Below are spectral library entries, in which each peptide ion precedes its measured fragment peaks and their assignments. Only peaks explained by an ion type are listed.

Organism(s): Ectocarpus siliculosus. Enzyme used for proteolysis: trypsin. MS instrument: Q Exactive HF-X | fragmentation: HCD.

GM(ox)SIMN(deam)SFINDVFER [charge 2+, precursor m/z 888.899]
add_peak(173.1288, 23.2) [int SI-CO]
add_peak(175.1193, 56.1) [y_1+]
add_peak(201.1235, 21.9) [int SI]
add_peak(205.0643, 65.0) [b_2+]
add_peak(228.0996, 14.4) [b_3-CH4SO+]
add_peak(274.0855, 72.4) [b_3-H2O+]
add_peak(292.0961, 65.1) [b_3+]
add_peak(387.1677, 34.3) [b_4-H2O+]
add_peak(451.2331, 19.7) [y_3+]
add_peak(550.2997, 26.0) [y_4+]
add_peak(779.3693, 39.6) [y_6+]
add_peak(892.4491, 23.5) [y_7+]
add_peak(1039.5183, 38.0) [y_8+]
add_peak(1126.5598, 37.6) [y_9+]
add_peak(1241.5802, 98.4) [y_10+]
add_peak(1372.6188, 100.0) [y_11+]
add_peak(1572.7196, 13.7) [y_13+]
How sure: 0.99

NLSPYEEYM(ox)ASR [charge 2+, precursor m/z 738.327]
add_peak(136.0758, 20.4) [imm(Y)]
add_peak(157.0970, 7.7) [int SP-CO]
add_peak(175.1193, 12.0) [y_1+]
add_peak(183.1132, 11.4) [int LS-H2O]
add_peak(185.0922, 9.7) [int SP]
add_peak(200.1395, 67.1) [a_2+]
add_peak(201.1235, 8.7) [int LS]
add_peak(211.1077, 24.4) [b_2-NH3+]
add_peak(228.1344, 100.0) [b_2+]
add_peak(233.1287, 16.0) [int PY-CO]
add_peak(261.1237, 9.8) [int PY]
add_peak(297.1561, 7.3) [b_3-H2O+]
add_peak(298.1393, 13.3) [b_3-NH3+]
add_peak(315.1665, 25.9) [b_3+]
add_peak(549.2496, 9.0) [y_9-CH4SO++]
add_peak(581.2479, 37.8) [y_9++]
add_peak(624.7584, 13.1) [y_10++]
add_peak(643.2877, 11.1) [y_5+]
add_peak(772.3291, 14.8) [y_6+]
add_peak(901.3711, 20.3) [y_7+]
add_peak(1064.4327, 13.5) [y_8+]
add_peak(1097.4905, 45.8) [y_9-CH4SO+]
add_peak(1161.4888, 58.5) [y_9+]
add_peak(1184.5232, 17.5) [y_10-CH4SO+]
add_peak(1248.5198, 22.8) [y_10+]
How sure: 0.99

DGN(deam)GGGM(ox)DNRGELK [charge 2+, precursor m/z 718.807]
add_peak(129.1025, 23.0) [y_1-H2O+]
add_peak(130.0865, 12.3) [y_1-NH3+]
add_peak(145.0611, 8.3) [a_2+]
add_peak(147.1129, 32.4) [y_1+]
add_peak(173.0561, 6.6) [b_2+]
add_peak(260.1969, 32.2) [y_2+]
add_peak(543.2713, 36.6) [y_11-CH4SO++]
add_peak(546.7581, 5.7) [y_10++]
add_peak(575.2705, 65.2) [y_11++]
add_peak(600.7845, 19.9) [y_12-CH4SO++]
add_peak(624.2685, 5.2) [y_12-NH3++]
add_peak(629.2946, 26.4) [y_13-CH4SO++]
add_peak(632.7814, 23.9) [y_12++]
add_peak(652.2881, 5.4) [y_13-H2O++]
add_peak(661.2944, 35.0) [y_13++]
add_peak(686.8080, 100.0) [precursor-CH4SO++]
add_peak(709.8032, 15.8) [precursor-H2O++]
add_peak(716.4062, 15.6) [y_6+]
add_peak(1113.4186, 8.6) [b_12-CH4SO+]
add_peak(1177.4163, 11.4) [b_12+]
add_peak(1290.5071, 7.2) [b_13+]
How sure: 0.99

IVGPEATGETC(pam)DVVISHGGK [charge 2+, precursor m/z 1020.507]
add_peak(155.0815, 15.8) [int GP]
add_peak(185.1648, 28.8) [a_2+]
add_peak(201.0872, 9.2) [int EA]
add_peak(213.1599, 11.8) [b_2+]
add_peak(227.1026, 17.6) [int PE]
add_peak(261.1557, 36.8) [y_3+]
add_peak(284.1240, 39.2) [int GPE]
add_peak(298.1397, 23.3) [int PEA]
add_peak(355.1600, 25.5) [int GPEA]
add_peak(383.1903, 9.6) [int VGPE]
add_peak(398.2146, 38.2) [y_4+]
add_peak(456.2080, 17.8) [int PEATG]
add_peak(485.2465, 95.8) [y_5+]
add_peak(539.3212, 10.3) [a_6+]
add_peak(567.3159, 12.5) [b_6+]
add_peak(598.3308, 53.2) [y_6+]
add_peak(650.3511, 12.5) [b_7-H2O+]
add_peak(697.3995, 36.6) [y_7+]
add_peak(772.8708, 13.4) [y_15++]
add_peak(796.4692, 21.7) [y_8+]
add_peak(876.9141, 10.2) [y_17-H2O++]
add_peak(885.9200, 45.0) [y_17++]
add_peak(905.4250, 29.0) [y_18-H2O++]
add_peak(911.4960, 13.8) [y_9+]
add_peak(914.4308, 100.0) [y_18++]
add_peak(955.4675, 9.1) [b_10+]
add_peak(963.9668, 16.2) [y_19++]
add_peak(1011.5027, 12.0) [precursor-H2O++]
add_peak(1085.5400, 25.8) [y_10+]
add_peak(1186.5883, 41.4) [y_11+]
add_peak(1315.6296, 16.4) [y_12+]
add_peak(1343.6155, 9.9) [b_13+]
add_peak(1372.6532, 74.7) [y_13+]
add_peak(1473.7020, 64.6) [y_14+]
add_peak(1544.7395, 26.9) [y_15+]
add_peak(1827.8641, 15.2) [y_18+]
How sure: 0.90